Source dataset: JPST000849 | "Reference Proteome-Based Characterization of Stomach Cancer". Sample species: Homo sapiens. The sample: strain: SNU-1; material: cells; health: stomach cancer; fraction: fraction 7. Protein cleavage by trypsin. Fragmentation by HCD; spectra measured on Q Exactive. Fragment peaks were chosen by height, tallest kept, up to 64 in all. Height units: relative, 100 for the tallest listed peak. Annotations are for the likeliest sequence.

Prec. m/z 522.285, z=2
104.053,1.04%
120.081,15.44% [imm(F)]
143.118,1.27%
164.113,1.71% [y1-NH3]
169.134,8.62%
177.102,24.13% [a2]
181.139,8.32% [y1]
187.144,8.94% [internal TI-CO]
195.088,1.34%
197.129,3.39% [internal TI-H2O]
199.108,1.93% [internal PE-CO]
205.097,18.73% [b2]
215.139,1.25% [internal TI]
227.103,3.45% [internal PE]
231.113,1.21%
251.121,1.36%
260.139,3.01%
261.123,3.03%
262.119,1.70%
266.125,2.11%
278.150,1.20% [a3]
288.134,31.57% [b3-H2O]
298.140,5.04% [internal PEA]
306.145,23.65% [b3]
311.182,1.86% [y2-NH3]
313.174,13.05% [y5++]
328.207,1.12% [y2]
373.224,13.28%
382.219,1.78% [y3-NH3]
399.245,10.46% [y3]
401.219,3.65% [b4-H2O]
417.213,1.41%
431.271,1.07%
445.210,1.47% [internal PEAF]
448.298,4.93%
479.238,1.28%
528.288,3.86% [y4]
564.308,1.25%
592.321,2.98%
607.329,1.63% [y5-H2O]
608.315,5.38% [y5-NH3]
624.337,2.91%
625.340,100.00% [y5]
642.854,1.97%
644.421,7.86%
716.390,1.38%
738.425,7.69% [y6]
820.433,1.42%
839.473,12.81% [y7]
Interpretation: GFTIPEAFR(+6)
Certainty: 0.99
Molecular formula: C43[13C]6H72N12O13
Intensity explained: 83%
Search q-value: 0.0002
Measured neutral mass: 1042.555 Da